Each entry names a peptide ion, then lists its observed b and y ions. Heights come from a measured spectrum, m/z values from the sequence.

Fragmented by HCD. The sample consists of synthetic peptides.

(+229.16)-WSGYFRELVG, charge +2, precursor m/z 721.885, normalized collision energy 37
175.108	12	y2
416.250	29	b1
503.282	14	b2
513.772	30	b6²⁺
514.264	14	y9²⁺
560.303	28	b3
573.336	6	y5
578.293	37	b7²⁺
634.835	32	b8²⁺
720.404	13	y6
723.366	100	b4
870.435	35	b5
883.467	8	y7
940.489	27	y8
1027.521	99	y9

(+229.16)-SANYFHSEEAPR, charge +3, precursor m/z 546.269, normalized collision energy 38
175.119	13	y1
272.172	13	y2
317.202	5	b1
343.209	29	y3
388.239	14	b2
413.196	35	y7²⁺
472.251	24	y4
475.240	13	b6²⁺
486.730	3	y8²⁺
502.282	100	b3
518.756	10	b7²⁺
568.262	2	y9²⁺
583.277	8	b8²⁺
601.294	26	y5
625.283	1	y10²⁺
647.799	8	b9²⁺
665.346	91	b4
683.317	4	b10²⁺
688.326	96	y6
731.844	1	b11²⁺
812.414	46	b5
825.385	38	y7
972.453	5	y8

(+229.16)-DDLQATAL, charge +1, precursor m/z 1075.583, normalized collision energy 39
203.139	1	y2
345.197	20	b1
460.224	100	b2
573.308	24	b3
701.367	33	b4
772.404	9	b5
873.452	3	b6

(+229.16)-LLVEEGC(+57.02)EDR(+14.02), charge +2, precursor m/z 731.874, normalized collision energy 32
189.135	100	y1
304.162	30	y2
343.254	57	b1
456.338	43	b2
555.407	25	b3
650.256	23	y5
684.449	28	b4
779.299	12	y6
813.492	18	b5
870.513	9	b6
908.341	18	y7
1007.410	19	y8
1120.494	24	y9
1159.587	13	b8
1274.614	21	b9